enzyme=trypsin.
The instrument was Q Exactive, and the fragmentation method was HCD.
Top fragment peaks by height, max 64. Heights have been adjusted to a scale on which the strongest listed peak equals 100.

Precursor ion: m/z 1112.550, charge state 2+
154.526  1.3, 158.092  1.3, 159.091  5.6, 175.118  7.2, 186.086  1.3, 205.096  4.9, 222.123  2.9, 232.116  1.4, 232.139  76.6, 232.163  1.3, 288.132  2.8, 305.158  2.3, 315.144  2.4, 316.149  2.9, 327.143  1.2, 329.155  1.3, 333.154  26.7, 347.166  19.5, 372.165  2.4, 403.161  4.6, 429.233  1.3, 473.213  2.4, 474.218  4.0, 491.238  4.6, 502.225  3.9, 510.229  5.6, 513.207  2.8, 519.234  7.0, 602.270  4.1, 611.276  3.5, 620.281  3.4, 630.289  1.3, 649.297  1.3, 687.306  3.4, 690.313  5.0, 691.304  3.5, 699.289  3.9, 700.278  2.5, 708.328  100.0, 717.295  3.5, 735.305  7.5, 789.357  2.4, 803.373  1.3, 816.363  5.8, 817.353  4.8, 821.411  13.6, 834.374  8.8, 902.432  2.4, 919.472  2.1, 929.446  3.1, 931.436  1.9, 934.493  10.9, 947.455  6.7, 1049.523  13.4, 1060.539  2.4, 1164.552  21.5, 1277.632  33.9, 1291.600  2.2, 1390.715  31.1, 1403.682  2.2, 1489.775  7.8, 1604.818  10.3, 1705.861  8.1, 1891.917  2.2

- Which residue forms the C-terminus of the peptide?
  Arginine (R).

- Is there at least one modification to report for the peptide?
  Yes, deamidation on N17.

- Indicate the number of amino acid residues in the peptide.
  It contains 19 residues.

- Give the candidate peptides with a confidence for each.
  1) FGQWTDVIIDDLLPTYN(deam)GR: confident, 99%

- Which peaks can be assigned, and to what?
  158.092 -> y1-NH3, 159.091 -> imm W, 175.118 -> y1, 186.086 -> internal GQ, 205.096 -> b2, 232.139 -> y2, 288.132 -> internal WT, 305.158 -> a3, 315.144 -> b3-H2O, 316.149 -> internal TDV, 329.155 -> y3-H2O, 333.154 -> b3, 347.166 -> y3, 372.165 -> internal GQW, 403.161 -> internal WTD, 429.233 -> internal TDVI, 473.213 -> internal GQWT, 491.238 -> a4, 502.225 -> internal WTDV, 510.229 -> y4, 519.234 -> b4, 602.270 -> b5-H2O, 611.276 -> y5, 620.281 -> b5, 690.313 -> y6-H2O, 691.304 -> y6-NH3, 708.328 -> y6, 717.295 -> b6-H2O, 735.305 -> b6, 816.363 -> b7-H2O, 817.353 -> b7-NH3, 821.411 -> y7, 834.374 -> b7, 929.446 -> b8-H2O, 934.493 -> y8, 947.455 -> b8, 1049.523 -> y9, 1060.539 -> b9, 1164.552 -> y10, 1277.632 -> y11, 1390.715 -> y12, 1403.682 -> b12, 1489.775 -> y13, 1604.818 -> y14, 1705.861 -> y15, 1891.917 -> y16

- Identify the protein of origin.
  Calpain-3 (TRIADDRAFT_63582, B3RJS5, Trichoplax adhaerens), residues 125 to 143.

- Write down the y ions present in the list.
  y1, y2, y3, y4, y5, y6, y7, y8, y9, y10, y11, y12, y13, y14, y15 and y16.

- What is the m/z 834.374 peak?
  The annotation at m/z 834.374 is b7, which stands for the first 7 residues (FGQWTDV), charge 1+.